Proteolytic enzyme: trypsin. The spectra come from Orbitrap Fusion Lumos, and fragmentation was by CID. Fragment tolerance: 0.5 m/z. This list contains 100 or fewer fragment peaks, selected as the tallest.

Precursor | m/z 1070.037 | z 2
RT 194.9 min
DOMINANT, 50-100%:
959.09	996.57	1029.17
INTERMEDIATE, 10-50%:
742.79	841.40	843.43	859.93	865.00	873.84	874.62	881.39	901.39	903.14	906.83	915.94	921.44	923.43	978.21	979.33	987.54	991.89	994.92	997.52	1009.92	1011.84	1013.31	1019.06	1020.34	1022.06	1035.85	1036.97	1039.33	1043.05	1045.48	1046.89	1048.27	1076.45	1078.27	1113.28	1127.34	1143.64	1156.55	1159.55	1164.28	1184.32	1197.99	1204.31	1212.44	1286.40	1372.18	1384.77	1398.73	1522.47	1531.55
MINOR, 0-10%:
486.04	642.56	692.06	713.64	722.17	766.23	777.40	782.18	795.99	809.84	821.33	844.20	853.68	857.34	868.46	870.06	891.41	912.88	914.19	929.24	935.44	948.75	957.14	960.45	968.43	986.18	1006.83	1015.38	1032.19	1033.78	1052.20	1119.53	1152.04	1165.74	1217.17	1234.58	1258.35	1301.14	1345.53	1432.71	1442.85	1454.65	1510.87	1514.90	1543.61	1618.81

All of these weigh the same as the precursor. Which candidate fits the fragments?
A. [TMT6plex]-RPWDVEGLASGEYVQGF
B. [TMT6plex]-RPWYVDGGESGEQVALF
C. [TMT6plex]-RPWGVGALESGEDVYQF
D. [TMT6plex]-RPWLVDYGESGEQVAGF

D
Tally of matched b and y ions: 5 for A, 5 for B, 3 for C and 14 for D.

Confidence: 99%
Identified fragments:
y8-NH3 777.40
a5 853.68
b5 881.39
y9 923.43
b15^2 959.09
a6 968.43
b16^2 987.54
b6 996.57
b6 isotope 997.52
y11 1143.64
b7 1159.55
y12 1258.35
b9 1345.53
b10 1432.71
b12 1618.81